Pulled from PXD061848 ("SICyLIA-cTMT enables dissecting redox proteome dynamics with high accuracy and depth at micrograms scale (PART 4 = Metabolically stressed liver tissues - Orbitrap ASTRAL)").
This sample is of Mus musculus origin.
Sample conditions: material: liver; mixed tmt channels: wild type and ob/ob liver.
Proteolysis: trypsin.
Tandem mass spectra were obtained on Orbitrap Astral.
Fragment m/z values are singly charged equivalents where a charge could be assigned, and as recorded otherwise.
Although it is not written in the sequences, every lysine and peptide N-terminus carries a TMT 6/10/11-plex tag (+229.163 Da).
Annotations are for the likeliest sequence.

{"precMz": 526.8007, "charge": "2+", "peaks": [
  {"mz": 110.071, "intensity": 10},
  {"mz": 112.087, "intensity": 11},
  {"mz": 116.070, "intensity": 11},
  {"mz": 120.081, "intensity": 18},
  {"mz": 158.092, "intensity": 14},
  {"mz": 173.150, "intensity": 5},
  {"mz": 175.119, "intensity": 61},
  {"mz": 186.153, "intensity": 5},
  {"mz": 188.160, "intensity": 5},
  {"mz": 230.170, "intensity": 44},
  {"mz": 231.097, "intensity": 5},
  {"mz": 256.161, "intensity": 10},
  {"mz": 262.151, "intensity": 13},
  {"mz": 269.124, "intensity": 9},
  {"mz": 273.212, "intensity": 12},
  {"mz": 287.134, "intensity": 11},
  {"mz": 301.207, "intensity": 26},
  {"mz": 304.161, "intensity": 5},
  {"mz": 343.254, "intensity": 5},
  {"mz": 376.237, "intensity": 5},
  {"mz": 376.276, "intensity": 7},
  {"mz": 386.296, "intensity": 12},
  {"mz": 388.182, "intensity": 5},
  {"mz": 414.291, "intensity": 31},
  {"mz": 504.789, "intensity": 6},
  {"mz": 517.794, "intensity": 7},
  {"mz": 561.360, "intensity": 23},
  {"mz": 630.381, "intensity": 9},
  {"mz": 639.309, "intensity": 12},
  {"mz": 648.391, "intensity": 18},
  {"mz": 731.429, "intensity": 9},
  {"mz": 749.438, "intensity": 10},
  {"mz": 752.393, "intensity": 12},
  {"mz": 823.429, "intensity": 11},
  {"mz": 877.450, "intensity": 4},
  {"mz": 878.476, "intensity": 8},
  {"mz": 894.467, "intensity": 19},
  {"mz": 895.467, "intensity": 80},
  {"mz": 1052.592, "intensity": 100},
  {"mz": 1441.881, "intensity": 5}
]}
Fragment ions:
m/z 175.119: y1
m/z 304.161: y2
m/z 639.309: y5
m/z 752.393: y6
m/z 301.207: b1
m/z 414.291: b2
m/z 561.360: b3
m/z 648.391: b4
m/z 749.438: b5
m/z 878.476: b6
m/z 158.092: y1-NH3
m/z 287.134: y2-NH3
m/z 388.182: y3-NH3
m/z 630.381: b4-H2O
m/z 731.429: b5-H2O
m/z 273.212: a1
m/z 386.296: a2
m/z 517.794: prec-H2O²⁺
m/z 1052.592: prec
m/z 231.097: TQ(deam) internal
m/z 112.087: immonium R-NH3
m/z 120.081: immonium F
m/z 230.170: intact tag
Best match: AIFSTQ(deam)R
How sure: 0.80
Alternatives: ALTSFER 0.20
More than one peptide fits the precursor and some of the fragments.
Neutral mass: 1051.587 Da